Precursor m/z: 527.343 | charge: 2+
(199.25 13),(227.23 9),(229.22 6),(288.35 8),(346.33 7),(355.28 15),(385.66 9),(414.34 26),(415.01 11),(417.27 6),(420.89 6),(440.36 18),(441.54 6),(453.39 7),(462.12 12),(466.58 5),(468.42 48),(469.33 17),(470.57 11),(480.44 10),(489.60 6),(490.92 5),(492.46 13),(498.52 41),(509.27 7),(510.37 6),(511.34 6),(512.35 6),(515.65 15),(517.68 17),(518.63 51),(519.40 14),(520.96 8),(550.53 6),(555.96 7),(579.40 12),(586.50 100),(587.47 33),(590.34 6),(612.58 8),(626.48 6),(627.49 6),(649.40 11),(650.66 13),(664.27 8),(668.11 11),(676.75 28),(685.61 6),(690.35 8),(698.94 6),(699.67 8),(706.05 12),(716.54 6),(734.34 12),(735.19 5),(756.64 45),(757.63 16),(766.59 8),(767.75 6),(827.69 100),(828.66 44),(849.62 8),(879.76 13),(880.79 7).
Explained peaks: 586.50 (y5), 827.69 (y8), 518.63 (precursor-H2O++), 468.42 (b5), 756.64 (y7), 828.66 (y8 iso1), 587.47 (y5 iso1), 414.34 (y8++), 469.33 (b5 iso1), 757.63 (y7 iso1), 355.28 (b4), 199.25 (a2), 879.76 (b9), 227.23 (b2), 288.35 (y2), 766.59 (b8), 699.67 (y6), 880.79 (b9 iso1), 512.35 (y4-NH3)
Possible identities:
1. LLAGIGQILR | very strong
Modified residues: none
Chemical formula: C48H88N14O12
Explained intensity: 56%

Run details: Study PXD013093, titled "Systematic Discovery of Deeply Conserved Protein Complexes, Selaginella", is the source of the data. Organism(s): Selaginella moellendorffii. Experimental condition: run type: fraction series; material: green tissue; extract: native protein extract, size exclusion chromatography; fraction: SEC fraction 06. Proteins were cut into peptides with trypsin. Note that the instrument was Orbitrap Fusion Lumos. Low-resolution MS/MS; allow 0.5 m/z on fragment masses.